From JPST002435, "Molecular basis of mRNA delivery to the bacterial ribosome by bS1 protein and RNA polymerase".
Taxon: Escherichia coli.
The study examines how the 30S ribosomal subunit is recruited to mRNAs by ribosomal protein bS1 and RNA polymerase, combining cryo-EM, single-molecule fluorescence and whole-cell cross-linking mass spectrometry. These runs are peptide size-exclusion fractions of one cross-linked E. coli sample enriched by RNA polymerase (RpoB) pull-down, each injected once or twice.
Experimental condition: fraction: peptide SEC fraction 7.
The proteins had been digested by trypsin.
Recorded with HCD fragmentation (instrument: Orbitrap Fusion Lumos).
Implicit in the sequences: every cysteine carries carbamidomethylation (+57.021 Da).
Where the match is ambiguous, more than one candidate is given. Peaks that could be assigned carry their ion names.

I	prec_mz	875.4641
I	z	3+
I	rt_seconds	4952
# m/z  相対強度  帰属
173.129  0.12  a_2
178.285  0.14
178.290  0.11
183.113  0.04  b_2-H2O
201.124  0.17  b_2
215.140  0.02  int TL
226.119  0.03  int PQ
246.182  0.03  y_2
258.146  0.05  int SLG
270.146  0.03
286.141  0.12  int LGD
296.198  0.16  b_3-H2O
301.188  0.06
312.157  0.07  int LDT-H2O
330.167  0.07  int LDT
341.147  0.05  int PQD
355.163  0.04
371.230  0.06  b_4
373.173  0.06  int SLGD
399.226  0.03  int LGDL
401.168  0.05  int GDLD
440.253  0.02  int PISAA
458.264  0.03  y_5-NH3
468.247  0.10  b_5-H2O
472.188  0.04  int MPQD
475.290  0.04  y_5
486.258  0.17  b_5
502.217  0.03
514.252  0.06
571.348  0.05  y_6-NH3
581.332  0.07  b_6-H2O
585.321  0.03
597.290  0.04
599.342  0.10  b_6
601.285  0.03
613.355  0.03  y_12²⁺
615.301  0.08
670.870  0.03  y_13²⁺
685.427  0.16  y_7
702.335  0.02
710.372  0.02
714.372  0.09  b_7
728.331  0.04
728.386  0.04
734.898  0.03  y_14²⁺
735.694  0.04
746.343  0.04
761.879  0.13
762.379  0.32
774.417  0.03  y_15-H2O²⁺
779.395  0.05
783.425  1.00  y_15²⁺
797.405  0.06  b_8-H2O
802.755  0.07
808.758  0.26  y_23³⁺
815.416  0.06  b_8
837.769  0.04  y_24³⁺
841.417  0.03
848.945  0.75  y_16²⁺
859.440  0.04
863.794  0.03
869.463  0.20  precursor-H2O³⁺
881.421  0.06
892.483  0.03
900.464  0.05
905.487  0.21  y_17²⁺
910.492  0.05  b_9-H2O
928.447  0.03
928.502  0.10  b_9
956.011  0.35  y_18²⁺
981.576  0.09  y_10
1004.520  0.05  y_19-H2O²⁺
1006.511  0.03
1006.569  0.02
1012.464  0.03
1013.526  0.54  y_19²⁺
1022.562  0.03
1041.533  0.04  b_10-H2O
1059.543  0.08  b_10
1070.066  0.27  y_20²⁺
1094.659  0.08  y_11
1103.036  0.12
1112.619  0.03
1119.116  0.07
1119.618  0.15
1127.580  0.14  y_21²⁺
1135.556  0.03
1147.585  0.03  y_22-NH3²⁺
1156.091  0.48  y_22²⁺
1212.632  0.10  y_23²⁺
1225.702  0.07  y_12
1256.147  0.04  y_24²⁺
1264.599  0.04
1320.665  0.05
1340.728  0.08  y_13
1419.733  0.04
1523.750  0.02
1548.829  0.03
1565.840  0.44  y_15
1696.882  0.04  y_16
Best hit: LSLGDLDTLMPQDMIN[Ammonia-loss]AKPISAAVK - likely
Measured neutral mass: 2623.370 Da